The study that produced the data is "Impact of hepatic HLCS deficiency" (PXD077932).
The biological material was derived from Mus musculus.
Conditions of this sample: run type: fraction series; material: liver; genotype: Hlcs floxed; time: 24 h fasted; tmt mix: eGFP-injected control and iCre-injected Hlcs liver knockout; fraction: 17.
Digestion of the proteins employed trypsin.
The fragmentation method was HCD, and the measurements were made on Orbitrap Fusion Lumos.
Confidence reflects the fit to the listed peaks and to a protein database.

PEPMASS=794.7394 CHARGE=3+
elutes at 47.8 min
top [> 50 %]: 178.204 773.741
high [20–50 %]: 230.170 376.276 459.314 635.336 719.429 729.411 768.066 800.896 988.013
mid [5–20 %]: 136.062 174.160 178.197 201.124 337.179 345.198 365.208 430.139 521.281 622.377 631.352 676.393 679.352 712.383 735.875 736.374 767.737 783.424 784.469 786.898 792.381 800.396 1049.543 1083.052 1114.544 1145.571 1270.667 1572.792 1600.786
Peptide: [+229.1629]-DLRDPSQIDSNEPYM[+15.9949]K[+229.1629]
Conf.: 0.85
Theoretical neutral mass: 2381.1939 Da | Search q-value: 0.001 | Source protein: Eukaryotic translation initiation factor 3 subunit I (Eif3i, Q9QZD9) | Species: Mus musculus | Precursor neutral mass: 2381.196 Da | Peptide ends: one end was not made by the enzyme | Order not fixed by the main ion series: L2-D4, P5-Q7, I8-D9, S10-N11, P13-M15
Annotated peaks: 230.17 intact tag | 345.20 b(1) | 365.21 b(4)++ | 376.28 y(1) | 459.31 y(2)-CH4SO | 521.28 b(7)++ | 622.38 y(3)-CH4SO | 635.34 b(9)++ | 712.38 b(4)-NH3 | 719.43 y(4)-CH4SO | 729.41 b(4) | 735.88 b(11)++ | 736.37 b(11)++ isotope | 783.42 y(4) | 800.40 b(12)++ | 800.90 b(12)++ isotope | 1049.54 y(7)-CH4SO